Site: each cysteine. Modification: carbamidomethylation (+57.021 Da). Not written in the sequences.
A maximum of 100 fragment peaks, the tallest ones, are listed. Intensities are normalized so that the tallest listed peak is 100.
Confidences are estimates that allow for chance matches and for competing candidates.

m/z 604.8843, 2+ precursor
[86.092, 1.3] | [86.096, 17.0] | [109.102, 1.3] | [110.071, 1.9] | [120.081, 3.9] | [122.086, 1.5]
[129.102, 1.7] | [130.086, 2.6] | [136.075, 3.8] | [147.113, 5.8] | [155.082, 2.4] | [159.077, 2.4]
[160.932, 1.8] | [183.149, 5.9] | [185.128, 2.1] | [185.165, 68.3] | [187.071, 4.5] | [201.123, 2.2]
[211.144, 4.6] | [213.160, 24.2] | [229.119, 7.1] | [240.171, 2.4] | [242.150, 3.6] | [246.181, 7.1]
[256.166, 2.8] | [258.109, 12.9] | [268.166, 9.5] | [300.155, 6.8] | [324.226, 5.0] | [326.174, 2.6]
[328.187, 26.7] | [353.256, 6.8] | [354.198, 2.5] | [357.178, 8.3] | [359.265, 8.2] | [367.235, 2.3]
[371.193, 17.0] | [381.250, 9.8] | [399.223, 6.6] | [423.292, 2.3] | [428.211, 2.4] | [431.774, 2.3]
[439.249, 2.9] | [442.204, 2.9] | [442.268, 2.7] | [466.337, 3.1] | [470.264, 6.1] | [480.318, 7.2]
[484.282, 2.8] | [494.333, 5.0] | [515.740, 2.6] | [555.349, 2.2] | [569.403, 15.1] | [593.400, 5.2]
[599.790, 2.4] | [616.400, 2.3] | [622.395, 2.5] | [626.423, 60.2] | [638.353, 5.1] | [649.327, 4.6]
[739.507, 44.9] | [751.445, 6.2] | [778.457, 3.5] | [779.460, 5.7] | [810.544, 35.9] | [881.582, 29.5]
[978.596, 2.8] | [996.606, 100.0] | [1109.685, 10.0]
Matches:
1. VLDAALGPIIVK	0.99
PTMs: none
Formula: C57H101N13O15
From protein: RNA recognition motif-containing protein (TGME49_268200, A0A125YJ75)
Position in protein: 168-179
Organism: Toxoplasma gondii
Measured neutral mass: 1207.754 Da
What each peak is:
ion	m/z
L/I immonium	86.096
y1-H2O	129.102
y1-NH3	130.086
y1	147.113
int(GP)	155.082
int(DA-CO)	159.077
int(PI-CO)	183.149
int(AL)	185.128
a2	185.165
int(DA)	187.071
int(LD-CO)	201.123
int(PI)	211.144
b2	213.160
int(LD)	229.119
int(ALG)	242.150
y2	246.181
int(AAL)	256.166
int(DAA)	258.109
int(LGP)	268.166
int(LDA)	300.155
int(PII)	324.226
b3	328.187
y3	359.265
int(LDAA)	371.193
int(LGPI)	381.250
b4	399.223
a5	442.268
b5	470.264
y11++	555.349
y5	569.403
y6	626.423
y7	739.507
y8	810.544
y9	881.582
y10-H2O	978.596
y10	996.606
y11	1109.685

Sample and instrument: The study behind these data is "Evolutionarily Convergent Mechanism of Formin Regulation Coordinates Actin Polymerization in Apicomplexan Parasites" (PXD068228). Taxon: Toxoplasma gondii ME49. Conditions of this sample: strain: ME49; extract: in-gel tryptic digest. Digestion enzyme: trypsin. Mass spectrometer: Orbitrap Eclipse.